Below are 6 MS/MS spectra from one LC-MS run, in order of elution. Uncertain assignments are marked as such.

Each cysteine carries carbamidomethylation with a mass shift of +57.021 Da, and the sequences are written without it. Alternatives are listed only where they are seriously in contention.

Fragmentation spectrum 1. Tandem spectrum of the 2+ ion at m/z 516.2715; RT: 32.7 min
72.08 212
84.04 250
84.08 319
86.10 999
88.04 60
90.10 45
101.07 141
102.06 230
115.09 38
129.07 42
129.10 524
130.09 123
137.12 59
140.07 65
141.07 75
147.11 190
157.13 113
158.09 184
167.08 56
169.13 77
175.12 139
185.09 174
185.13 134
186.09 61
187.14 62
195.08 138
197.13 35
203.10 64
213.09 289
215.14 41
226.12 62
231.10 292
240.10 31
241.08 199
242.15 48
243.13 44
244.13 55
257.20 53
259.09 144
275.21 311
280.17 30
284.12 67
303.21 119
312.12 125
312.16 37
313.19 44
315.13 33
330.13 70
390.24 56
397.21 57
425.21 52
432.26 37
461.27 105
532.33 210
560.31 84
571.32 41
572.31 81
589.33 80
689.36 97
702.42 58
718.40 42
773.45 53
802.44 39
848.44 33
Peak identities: E-H2O immonium 84.04 | K-NH3 immonium 84.08 | L/I immonium 86.10 | D immonium 88.04 | Q immonium 101.07 | a1+ 102.06 | y1-H2O+ 129.10 | y1-NH3+ 130.09 | y1+ 147.11 | internal AL-CO 157.13 | internal AL 185.13 | a2+ 231.10 | b2-H2O+ 241.08 | internal LQ 242.15 | internal DK 244.13 | y2-H2O+ 257.20 | b2+ 259.09 | y2+ 275.21 | b3-H2O+ 312.12 | internal ALQ 313.19 | internal QAD 315.13 | b3+ 330.13 | y3+ 390.24 | b4-H2O+ 425.21 | y4+ 461.27 | y5-H2O+ 571.32 | y5-NH3+ 572.31 | y5+ 589.33 | y6+ 702.42 | y7+ 773.45
First choice: EEALQADKK 99%
Chemical formula: C43H74N12O17; Theoretical neutral mass: 1030.5295 Da; Mass error: -1.0 ppm; Residues the ladder does not order: none

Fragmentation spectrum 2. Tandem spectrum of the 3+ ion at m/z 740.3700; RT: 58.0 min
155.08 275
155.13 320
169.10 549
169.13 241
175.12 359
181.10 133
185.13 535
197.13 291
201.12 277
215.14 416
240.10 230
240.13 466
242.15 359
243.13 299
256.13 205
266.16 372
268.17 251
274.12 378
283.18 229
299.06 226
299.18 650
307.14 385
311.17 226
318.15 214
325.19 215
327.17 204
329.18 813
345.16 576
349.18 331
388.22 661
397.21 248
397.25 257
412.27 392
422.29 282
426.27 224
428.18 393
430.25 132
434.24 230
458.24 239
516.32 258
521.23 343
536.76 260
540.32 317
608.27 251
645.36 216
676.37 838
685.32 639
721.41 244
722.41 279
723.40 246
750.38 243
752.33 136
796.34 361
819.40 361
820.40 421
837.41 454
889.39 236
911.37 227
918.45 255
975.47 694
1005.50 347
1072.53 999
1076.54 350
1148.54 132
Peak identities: b2+ 169.10 | internal PAA 240.13 | internal SPA 256.13 | b3+ 268.17 | internal PAAA 311.17 | internal SPAA 327.17 | y4+ 388.22 | b4+ 397.21 | internal PGGTD 428.18 | y5+ 516.32 | y11++ 536.76 | y6+ 645.36 | b7+ 750.38 | b8-H2O+ 819.40 | b8-NH3+ 820.40 | b8+ 837.41 | y9+ 918.45 | y10+ 975.47 | b10+ 1005.50 | y11+ 1072.53 | b11+ 1076.54
First choice: APVQ(deam)PQQSPAAAPGGTDEKPSGK 90%; alternatively APVQPQ(deam)QSPAAAPGGTDEKPSGK 5%
Too few site-determining ions to place the modification firmly.
Chemical formula: C94H151N27O35; Theoretical neutral mass: 2218.0866 Da; Mass error: +0.7 ppm; Residues the ladder does not order: A1-P2, P5-Q7, P9-A10, G15-D17, P20-K23

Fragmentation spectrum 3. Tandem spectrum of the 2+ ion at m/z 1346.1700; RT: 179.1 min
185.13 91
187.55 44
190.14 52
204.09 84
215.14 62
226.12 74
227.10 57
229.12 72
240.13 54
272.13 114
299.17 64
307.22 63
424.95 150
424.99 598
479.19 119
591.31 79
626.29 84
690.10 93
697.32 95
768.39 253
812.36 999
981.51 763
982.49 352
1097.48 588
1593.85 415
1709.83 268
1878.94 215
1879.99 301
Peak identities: internal PQ 226.12 | internal ID 229.12 | b2+ 272.13 | b5+ 626.29 | b6+ 697.32 | y7+ 768.39 | b7+ 812.36 | y9+ 981.51 | b10+ 1097.48 | y15+ 1593.85 | b16+ 1709.83
First choice: DRPQEADGIDSVIVVDNVPQVGPDR at M+1 90%
Chemical formula: C113H184N34O42; Theoretical neutral mass: 2689.3307 Da; Residues the ladder does not order: D1-R2, P3-E5, G8-D10, S11-D16, N17-V18, P19-R25

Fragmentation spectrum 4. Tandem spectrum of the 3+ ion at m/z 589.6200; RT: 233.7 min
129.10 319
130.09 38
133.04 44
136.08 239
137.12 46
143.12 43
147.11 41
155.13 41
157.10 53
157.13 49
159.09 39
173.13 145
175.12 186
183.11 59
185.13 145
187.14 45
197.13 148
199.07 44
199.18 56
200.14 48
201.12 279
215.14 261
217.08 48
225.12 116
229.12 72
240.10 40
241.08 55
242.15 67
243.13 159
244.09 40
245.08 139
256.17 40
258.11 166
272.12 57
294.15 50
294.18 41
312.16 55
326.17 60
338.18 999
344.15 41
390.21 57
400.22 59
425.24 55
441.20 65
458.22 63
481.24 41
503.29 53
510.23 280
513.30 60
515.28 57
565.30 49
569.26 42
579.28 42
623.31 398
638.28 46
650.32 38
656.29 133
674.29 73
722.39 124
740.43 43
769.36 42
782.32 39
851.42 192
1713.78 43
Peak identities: Y immonium 136.08 | internal SI-CO 173.13 | y1+ 175.12 | internal SI-H2O 183.11 | b2-NH3+ 199.07 | internal SI 201.12 | internal EL-CO 215.14 | internal SE 217.08 | internal EL-H2O 225.12 | internal EV 229.12 | internal EL 243.13 | y5++ 312.16 | y2+ 338.18 | b4-NH3+ 441.20 | b4+ 458.22 | y4+ 510.23 | b5-H2O+ 569.26 | y5+ 623.31 | b6-H2O+ 656.29 | b6+ 674.29 | y6+ 722.39 | b7-H2O+ 769.36 | y7+ 851.42
First choice: QSELESIQ(deam)EVLGDYR 75%; alternatively QSELESIQEVLGDYR at M+1 15%
Either deamidation, or the instrument picked a heavier isotope.

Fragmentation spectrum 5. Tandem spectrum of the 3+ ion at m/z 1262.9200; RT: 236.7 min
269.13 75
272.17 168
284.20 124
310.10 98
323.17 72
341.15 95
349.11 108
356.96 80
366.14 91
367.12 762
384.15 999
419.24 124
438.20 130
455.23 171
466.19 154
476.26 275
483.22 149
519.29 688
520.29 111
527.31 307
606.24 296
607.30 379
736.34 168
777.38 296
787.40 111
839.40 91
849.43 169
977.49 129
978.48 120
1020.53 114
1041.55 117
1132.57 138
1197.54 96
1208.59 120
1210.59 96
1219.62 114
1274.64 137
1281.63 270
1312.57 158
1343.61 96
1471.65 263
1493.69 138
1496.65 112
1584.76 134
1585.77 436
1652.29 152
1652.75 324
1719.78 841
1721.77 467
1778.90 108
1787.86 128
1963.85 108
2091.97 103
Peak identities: internal NPG 269.13 | y2+ 272.17 | internal IIG 284.20 | b3-NH3+ 310.10 | internal AGPP 323.17 | internal PEN 341.15 | b4-H2O+ 366.14 | b4-NH3+ 367.12 | b4+ 384.15 | y3+ 419.24 | a5+ 455.23 | b5-NH3+ 466.19 | y4+ 476.26 | b5+ 483.22 | y5+ 607.30 | y6+ 736.34 | b18-H2O++ 839.40 | y7+ 849.43 | y8+ 977.49 | y10+ 1219.62 | y12+ 1493.69 | y30++ 1652.29 | y14+ 1719.78
First choice: DNPGVPGNAGPPSHIIGDEEIPENCLEQLEMGFPR at M+1 55%; alternatively DNPGVPGN(deam)AGPPSHIIGDEEIPENCLEQLEMGFPR 35%
Either deamidation, or the instrument picked a heavier isotope.

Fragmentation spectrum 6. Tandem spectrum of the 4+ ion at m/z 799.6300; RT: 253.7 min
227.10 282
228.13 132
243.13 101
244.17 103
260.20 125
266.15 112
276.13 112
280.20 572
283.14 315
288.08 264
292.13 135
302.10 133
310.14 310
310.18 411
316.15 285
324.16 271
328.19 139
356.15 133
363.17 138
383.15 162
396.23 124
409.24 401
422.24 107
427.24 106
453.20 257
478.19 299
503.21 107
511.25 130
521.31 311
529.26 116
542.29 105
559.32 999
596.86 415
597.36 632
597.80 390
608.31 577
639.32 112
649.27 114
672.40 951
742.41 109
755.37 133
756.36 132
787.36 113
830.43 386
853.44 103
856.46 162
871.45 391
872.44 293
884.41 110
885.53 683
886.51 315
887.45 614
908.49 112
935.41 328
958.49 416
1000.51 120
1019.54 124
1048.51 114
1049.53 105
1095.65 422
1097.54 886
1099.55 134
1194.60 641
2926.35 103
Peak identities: y2+ 260.20 | internal PAN 283.14 | b3-H2O+ 292.13 | internal DGE 302.10 | b3+ 310.14 | internal PPE 324.16 | internal PEE 356.15 | b4-H2O+ 363.17 | internal PANL 396.23 | internal PPEE 453.20 | b5-NH3+ 478.19 | internal PEEF 503.21 | y10++ 597.80 | b6+ 608.31 | y6+ 742.41 | b7+ 755.37 | y7-H2O+ 853.44 | y7+ 871.45 | b8+ 884.41 | y8+ 1000.51 | y9+ 1097.54 | y10+ 1194.60
First choice: DPPANLFEDMDLNKDGEVPPEEFSTFIK at M+1 85%; alternatively something unlisted 15%
Chemical formula: C143H212N32O49S; Theoretical neutral mass: 3193.4802 Da; Residues the ladder does not order: D1-P3, A4-L6, D9-V18, F23-F26, I27-K28

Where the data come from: The sample comes from Homo sapiens. Conditions of this sample: material: eutopic endometrial stromal cells; clinical group: control (no endometriosis); method: SILAC spike-in standard, Q Exactive LC-MS/MS. Protease used: trypsin. How were the ions fragmented? By HCD.